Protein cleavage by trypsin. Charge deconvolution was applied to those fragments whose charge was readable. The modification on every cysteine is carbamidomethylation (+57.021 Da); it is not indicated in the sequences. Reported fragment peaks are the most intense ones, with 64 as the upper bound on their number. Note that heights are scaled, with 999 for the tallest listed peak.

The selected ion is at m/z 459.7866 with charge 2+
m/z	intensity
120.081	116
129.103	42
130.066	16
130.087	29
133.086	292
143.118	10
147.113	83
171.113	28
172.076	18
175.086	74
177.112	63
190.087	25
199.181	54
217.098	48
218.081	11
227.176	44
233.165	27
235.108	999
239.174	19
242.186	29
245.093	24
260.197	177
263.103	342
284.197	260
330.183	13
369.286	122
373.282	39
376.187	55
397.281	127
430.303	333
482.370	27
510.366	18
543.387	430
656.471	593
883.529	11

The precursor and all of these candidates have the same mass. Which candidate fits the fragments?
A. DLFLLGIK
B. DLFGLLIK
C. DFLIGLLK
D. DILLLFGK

C
Matched fragment ions of the b and y series: 5 for A, 5 for B, 8 for C and 1 for D.

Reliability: highly likely, 95%
Could also be: DFLLGILK [less likely, 5%]
Peak labels (first sequence): 120.081 F immonium, 129.103 y1-H2O, 130.087 y1-NH3, 143.118 internal-IG-CO, 147.113 y1, 171.113 internal-IG, 199.181 internal-LI-CO, 227.176 internal-LI, 235.108 a2, 242.186 y2-H2O, 245.093 b2-H2O, 260.197 y2, 263.103 b2, 284.197 internal-LIG, 373.282 y3, 376.187 b3, 397.281 internal-LIGL, 430.303 y4, 543.387 y5, 656.471 y6